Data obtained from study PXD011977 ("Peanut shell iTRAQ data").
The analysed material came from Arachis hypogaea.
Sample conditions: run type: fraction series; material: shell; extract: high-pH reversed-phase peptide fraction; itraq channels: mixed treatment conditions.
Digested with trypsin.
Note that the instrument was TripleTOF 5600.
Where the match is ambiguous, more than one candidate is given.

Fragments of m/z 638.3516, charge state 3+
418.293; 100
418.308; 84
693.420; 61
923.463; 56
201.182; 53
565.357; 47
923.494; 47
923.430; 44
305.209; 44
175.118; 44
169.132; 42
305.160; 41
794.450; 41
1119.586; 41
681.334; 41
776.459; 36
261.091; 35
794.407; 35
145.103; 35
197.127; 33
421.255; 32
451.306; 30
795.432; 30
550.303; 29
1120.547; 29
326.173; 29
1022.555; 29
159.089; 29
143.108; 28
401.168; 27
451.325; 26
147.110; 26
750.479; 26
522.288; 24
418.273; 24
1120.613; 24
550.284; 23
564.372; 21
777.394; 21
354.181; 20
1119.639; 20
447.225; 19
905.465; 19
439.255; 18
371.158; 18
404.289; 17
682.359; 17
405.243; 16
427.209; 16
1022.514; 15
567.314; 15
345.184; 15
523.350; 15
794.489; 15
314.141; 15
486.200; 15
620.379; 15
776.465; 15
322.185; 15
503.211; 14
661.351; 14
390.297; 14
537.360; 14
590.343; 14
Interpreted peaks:
175.118,y1
322.185,y2
421.255,y3
550.303,y4
681.334,y5
794.407,y6
923.463,y7
1022.514,y8
1119.586,y9
418.293,b1
565.357,b2
693.420,b3
1119.639,b7
305.160,y2-NH3
777.394,y6-NH3
905.465,y7-H2O
776.459,b4-H2O
390.297,a1
537.360,a2
439.255,PVEI internal
503.211,EIME internal
305.209,cleaved tag
Peptide: [+304.2054]-LFQTPVEIMEVFR
Certainty: firm
Competing matches: n/a
Mods: an iTRAQ 8-plex tag on the N-terminus; Formula: C82[13C]7H141N20[15N]O23S; Monoisotopic mass: 1912.0435 Da; Bond coverage: 12 of 12; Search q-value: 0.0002; Order not shown by the fragments: none